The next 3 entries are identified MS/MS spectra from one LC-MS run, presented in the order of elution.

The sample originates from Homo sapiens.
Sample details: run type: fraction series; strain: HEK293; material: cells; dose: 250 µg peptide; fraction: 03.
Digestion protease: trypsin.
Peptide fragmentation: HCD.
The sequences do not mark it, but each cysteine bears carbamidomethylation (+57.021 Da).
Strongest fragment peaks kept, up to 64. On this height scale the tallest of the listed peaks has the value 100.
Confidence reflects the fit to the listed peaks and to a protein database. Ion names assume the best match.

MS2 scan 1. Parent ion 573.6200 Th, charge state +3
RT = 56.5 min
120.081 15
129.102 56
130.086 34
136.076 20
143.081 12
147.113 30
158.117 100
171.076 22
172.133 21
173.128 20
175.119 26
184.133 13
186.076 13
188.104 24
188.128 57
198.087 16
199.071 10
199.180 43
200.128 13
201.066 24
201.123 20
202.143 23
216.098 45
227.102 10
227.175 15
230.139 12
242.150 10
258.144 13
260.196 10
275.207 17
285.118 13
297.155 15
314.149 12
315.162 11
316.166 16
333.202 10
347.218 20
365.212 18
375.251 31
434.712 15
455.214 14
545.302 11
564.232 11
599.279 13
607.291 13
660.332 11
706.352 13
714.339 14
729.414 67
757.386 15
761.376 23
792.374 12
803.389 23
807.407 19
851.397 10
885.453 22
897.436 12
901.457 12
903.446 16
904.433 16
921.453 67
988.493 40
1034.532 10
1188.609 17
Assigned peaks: 147.113 (y1 +K), 275.207 (y2 +K), 729.414 (y6), 365.212 (y6++), 901.457 (y8 +GD), 988.493 (y9 +S), 1188.609 (y11 +SI), 216.098 (b2 +NT), 315.162 (b3 +V), 129.102 (y1-H2O), 130.086 (y1-NH3), 198.087 (b2-H2O), 199.071 (b2-NH3), 297.155 (b3-H2O), 599.279 (b6-H2O), 188.104 (a2), 258.144 (int ISG), 455.214 (int DPEI)
Best candidate: NTVSQSISGDPEIDKK picked at isotope +1 (prob. 85%); alternatively something unlisted (prob. 15%)
Modified residues: none
Matched intensity: 33%
Observed mass: 1717.838 Da (M+1 peak)

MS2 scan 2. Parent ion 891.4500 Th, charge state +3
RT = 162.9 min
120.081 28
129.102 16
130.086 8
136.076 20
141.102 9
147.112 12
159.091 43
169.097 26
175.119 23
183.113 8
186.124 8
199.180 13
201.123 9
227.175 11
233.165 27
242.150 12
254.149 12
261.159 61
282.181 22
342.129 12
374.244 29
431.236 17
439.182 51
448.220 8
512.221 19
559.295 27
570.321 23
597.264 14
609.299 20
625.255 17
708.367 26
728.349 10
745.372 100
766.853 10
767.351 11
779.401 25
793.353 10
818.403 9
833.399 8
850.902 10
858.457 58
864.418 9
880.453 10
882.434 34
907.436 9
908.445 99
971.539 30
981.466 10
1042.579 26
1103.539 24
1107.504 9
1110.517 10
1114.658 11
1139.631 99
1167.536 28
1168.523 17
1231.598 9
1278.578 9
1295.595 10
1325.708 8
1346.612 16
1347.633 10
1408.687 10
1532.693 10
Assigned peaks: 175.119 (y1 +R), 431.236 (y3 +QQ), 559.295 (y4 +Q), 745.372 (y5 +W), 858.457 (y6 +I), 971.539 (y7 +L), 1042.579 (y8 +A), 1139.631 (y9 +P), 570.321 (y9++), 1325.708 (y10 +W), 609.299 (b5), 708.367 (b6 +V), 779.401 (b7 +A), 908.445 (b8 +E), 1231.598 (b11 +PPE), 1346.612 (b12 +D), 1532.693 (b13 +W), 766.853 (b13++), 850.902 (b15++ +PA), 907.436 (b16++ +L), 728.349 (y5-NH3), 880.453 (a8), 141.102 (int PA-CO), 169.097 (int PA), 199.180 (int LI-CO), 227.175 (int LI), 282.181 (int PAL), 342.129 (int PED), 439.182 (int PPED), 159.091 (immonium W), 767.351 (b13++ isotope)
Best candidate: LTEHQVAEPPEDWPALIWQQQR picked at isotope +1 (prob. 90%)
Modified residues: none
Matched intensity: 62%
Observed mass: 2671.328 Da (M+1 peak)

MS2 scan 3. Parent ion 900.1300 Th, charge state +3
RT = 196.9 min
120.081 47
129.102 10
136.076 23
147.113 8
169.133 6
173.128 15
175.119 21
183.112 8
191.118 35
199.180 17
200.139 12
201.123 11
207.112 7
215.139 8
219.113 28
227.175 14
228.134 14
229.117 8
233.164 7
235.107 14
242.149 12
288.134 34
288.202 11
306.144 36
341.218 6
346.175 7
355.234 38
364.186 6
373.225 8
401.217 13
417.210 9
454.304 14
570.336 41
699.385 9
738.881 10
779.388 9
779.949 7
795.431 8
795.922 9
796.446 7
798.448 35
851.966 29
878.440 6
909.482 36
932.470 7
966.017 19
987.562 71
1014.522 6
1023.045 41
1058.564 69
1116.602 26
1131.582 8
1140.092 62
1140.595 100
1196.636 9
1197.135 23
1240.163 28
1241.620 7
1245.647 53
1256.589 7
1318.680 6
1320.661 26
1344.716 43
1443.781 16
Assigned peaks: 175.119 (y1 +R), 570.336 (y5), 699.385 (y6 +E), 798.448 (y7 +V), 1320.661 (y11), 738.881 (y12++ +R), 795.431 (y13++ +L), 851.966 (y14++ +I), 909.482 (y15++ +D), 966.017 (y16++ +I), 1023.045 (y17++ +N), 1058.564 (y18++ +A), 1140.092 (y19++ +Y), 1196.636 (y20++ +L), 1240.163 (y21++ +S), 219.113 (b2 +AF), 306.144 (b3 +S), 1014.522 (y17-NH3++), 1131.582 (y19-NH3++), 288.134 (b3-H2O), 401.217 (b4-H2O), 191.118 (a2), 173.128 (int SL-CO), 183.112 (int SL-H2O), 199.180 (int IL-CO), 200.139 (int NI-CO), 201.123 (int SL), 207.112 (int FS-CO), 227.175 (int IL), 228.134 (int NI), 229.117 (int ID), 235.107 (int FS), 346.175 (int SLY-H2O), 364.186 (int SLY), 120.081 (immonium F), 136.076 (immonium Y), 1140.595 (y19++ isotope), 1197.135 (y20++ isotope)
Best candidate: AFSLYANIDILRPYFDVEPAQVR picked at isotope +1 (prob. 90%)
Modified residues: none
Matched intensity: 69%
Observed mass: 2697.368 Da (M+1 peak)